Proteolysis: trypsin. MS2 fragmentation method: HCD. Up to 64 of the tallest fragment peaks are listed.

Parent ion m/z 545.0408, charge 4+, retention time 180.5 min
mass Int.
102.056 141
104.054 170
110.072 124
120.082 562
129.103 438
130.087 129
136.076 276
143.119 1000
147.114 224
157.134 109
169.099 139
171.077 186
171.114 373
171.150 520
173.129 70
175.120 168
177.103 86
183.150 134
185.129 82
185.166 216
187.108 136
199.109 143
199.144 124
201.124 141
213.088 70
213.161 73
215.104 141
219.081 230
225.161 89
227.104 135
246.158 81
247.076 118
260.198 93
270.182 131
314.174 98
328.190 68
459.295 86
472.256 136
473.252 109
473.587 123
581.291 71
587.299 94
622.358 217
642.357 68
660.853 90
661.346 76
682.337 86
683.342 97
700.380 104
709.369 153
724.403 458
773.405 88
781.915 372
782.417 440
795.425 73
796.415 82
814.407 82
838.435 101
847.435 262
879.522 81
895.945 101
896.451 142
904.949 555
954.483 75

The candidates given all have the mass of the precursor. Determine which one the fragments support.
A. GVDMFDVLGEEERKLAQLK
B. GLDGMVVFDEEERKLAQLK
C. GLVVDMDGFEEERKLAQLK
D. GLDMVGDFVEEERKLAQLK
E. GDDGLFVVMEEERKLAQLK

C fits best. Totals of matched b and y ions: 4 for A, 5 for B, 11 for C, 5 for D and 4 for E.

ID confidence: 99%
Assignments:
m/z 147.114: y1
m/z 260.198: y2
m/z 459.295: y4
m/z 622.358: y10^2
m/z 724.403: y12^2
m/z 781.915: y13^2
m/z 847.435: y14^2
m/z 904.949: y15^2
m/z 954.483: y16^2
m/z 171.114: b2
m/z 270.182: b3
m/z 129.103: y1-H2O
m/z 130.087: y1-NH3
m/z 773.405: y13-NH3^2
m/z 838.435: y14-H2O^2
m/z 895.945: y15-H2O^2
m/z 143.119: a2
m/z 157.134: internal-LA-CO
m/z 171.150: internal-VV-CO
m/z 185.129: internal-LA
m/z 185.166: internal-LV-CO
m/z 187.108: internal-VD-CO
m/z 199.144: internal-VV
m/z 213.161: internal-LV
m/z 215.104: internal-VD
m/z 219.081: internal-DM-CO
m/z 247.076: internal-DM
m/z 314.174: internal-VVD
m/z 102.056: imm(E)
m/z 104.054: imm(M)
m/z 120.082: imm(F)
m/z 782.417: y13^2 13C
m/z 896.451: y15-H2O^2 13C